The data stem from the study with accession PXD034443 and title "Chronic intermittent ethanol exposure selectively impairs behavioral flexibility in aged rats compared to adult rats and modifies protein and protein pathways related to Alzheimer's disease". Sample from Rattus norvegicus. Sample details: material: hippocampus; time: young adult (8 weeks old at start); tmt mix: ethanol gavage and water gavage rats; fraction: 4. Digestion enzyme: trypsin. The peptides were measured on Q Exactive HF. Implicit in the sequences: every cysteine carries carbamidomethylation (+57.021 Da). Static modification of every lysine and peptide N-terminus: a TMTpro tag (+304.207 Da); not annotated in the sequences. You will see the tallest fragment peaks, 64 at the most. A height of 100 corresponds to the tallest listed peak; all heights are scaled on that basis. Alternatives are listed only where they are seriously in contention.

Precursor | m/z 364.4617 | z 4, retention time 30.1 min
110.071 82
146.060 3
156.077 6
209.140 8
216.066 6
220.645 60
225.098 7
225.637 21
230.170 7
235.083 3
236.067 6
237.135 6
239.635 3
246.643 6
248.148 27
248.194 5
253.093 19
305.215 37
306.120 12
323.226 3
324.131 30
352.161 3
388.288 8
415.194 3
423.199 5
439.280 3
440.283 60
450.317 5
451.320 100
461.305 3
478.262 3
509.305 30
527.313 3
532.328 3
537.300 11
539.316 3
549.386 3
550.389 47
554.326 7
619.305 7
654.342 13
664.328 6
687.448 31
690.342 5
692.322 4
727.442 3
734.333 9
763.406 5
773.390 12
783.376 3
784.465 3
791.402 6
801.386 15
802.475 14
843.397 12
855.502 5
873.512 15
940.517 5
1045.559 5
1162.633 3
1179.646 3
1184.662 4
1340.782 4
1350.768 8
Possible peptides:
* NYADHVK (99%)
Modifications: only the fixed ones | Calculated mass: 1453.8175 Da | Error: +0.2 ppm | Explained intensity: 44% | Cleavages seen: 5 of 6 | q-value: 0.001 | Protein's organism: Rattus norvegicus | Precursor neutral mass: 1453.818 Da | Residues whose order the peaks leave open: N1-Y2
Peaks accounted for:
110.071: immonium H
305.215: intact tag
324.131: ADH internal
352.161: DHV internal
423.199: ADHV internal
451.320: y1
550.389: y2
554.326: a2
687.448: y3
784.465: y4-H2O
802.475: y4
855.502: y5-H2O
873.512: y5